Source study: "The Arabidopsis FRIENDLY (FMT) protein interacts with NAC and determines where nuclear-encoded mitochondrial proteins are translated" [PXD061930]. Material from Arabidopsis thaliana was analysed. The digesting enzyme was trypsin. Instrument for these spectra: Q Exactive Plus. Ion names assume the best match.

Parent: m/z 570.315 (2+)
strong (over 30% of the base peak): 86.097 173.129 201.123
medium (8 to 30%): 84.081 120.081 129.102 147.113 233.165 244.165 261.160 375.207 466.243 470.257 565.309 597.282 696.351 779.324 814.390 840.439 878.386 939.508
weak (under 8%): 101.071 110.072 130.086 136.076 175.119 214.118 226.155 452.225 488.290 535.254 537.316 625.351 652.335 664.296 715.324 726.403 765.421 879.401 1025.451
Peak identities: y1 +K (147.113); y2 +P (244.165); y3 +M (375.207); y4 +L (488.290); y5 +H (625.351); y6 +T (726.403); y7 +N (840.439); y8 +V (939.508); y8 2+ (470.257); b2 +TV (201.123); b6 (652.335); b7 +L (765.421); y1-H2O (129.102); y1-NH3 (130.086); y2-H2O (226.155); a2 (173.129); int(VN) (214.118); int(VNTH) (452.225); int(NTHL) (466.243); K-NH3 immonium (84.081); L/I immonium (86.097); H immonium (110.072)
Rank 1: TVVNTHLMPK (near certain)
Modifications: none
Share of listed intensity explained: 69%
Cleavages seen: 8 of 9
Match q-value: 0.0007
Specificity: one end was not made by the enzyme
Stretches of unproven order: T1-V2